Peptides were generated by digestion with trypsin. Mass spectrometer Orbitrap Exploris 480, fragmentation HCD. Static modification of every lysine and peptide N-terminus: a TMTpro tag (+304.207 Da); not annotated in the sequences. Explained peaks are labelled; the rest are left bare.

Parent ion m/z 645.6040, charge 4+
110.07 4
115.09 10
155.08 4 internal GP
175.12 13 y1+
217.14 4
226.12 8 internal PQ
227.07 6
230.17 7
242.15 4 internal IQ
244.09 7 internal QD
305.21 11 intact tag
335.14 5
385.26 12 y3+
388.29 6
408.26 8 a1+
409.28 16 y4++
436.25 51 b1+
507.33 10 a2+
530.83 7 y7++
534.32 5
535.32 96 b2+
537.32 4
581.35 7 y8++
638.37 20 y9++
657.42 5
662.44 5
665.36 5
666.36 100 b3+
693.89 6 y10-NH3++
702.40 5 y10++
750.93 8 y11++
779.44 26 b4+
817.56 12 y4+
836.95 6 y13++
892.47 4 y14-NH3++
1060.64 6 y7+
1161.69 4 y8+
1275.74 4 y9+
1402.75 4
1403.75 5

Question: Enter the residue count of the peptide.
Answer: It contains 18 residues.

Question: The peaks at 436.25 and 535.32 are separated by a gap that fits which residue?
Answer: The spacing of 99.07 matches valine (V), whose residue mass is 99.07.

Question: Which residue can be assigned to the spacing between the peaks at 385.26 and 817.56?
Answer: Observed difference: 432.30. Matching residue: lysine (K) with a TMTpro tag. Residue mass: 432.30.

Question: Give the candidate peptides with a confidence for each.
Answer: {"MVMIQDGPQNTGADKPLR": "99%"}

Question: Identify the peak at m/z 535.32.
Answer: m/z 535.32 is labelled b2+, which refers to the first 2 residues (MV), charge 1+.

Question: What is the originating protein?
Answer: Far upstream element-binding protein 1 (FUBP1, Q96AE4), residues 219 to 236.

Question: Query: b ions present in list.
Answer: b1, b2, b3 and b4.

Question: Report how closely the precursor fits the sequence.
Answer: Against the calculated m/z of 645.6037, the error is +0.5 ppm.